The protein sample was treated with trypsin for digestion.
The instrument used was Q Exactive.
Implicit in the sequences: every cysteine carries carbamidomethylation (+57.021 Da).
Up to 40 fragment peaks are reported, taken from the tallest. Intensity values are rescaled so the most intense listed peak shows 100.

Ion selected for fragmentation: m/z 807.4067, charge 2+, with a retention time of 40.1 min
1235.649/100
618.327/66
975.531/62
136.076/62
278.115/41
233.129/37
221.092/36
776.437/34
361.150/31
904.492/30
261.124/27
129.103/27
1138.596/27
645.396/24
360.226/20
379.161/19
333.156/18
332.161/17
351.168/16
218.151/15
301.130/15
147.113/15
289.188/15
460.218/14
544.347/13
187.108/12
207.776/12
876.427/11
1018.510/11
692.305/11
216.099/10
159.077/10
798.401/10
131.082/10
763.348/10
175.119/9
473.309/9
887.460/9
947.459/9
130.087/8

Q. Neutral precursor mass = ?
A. First m/z − 1.00728, then × 2: 1612.799 Da.

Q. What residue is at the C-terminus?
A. The residue is lysine (K).

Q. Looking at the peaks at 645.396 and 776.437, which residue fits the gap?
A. They sit 131.041 apart, and that matches methionine (M) (residue mass 131.040).

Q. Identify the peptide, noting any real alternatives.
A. YGGTPYAQMTALAAAK
Chance of being right: 99%
Alternative assignments: none

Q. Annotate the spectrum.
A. 129.103 is y1-H2O; 130.087 is y1-NH3; 131.082 is internal-GT-CO; 136.076 is immonium Y; 147.113 is y1; 159.077 is internal-GT; 216.099 is internal-GGT; 218.151 is y2; 221.092 is b2; 233.129 is internal-PY-CO; 261.124 is internal-PY; 278.115 is b3; 289.188 is y3; 332.161 is internal-PYA; 351.168 is a4; 360.226 is y4; 361.150 is b4-H2O; 379.161 is b4; 460.218 is internal-PYAQ; 473.309 is y5; 544.347 is y6; 618.327 is y12^2; 645.396 is y7; 692.305 is b7-H2O; 776.437 is y8; 798.401 is prec-H2O^2; 887.460 is y9-NH3; 904.492 is y9; 975.531 is y10; 1138.596 is y11; 1235.649 is y12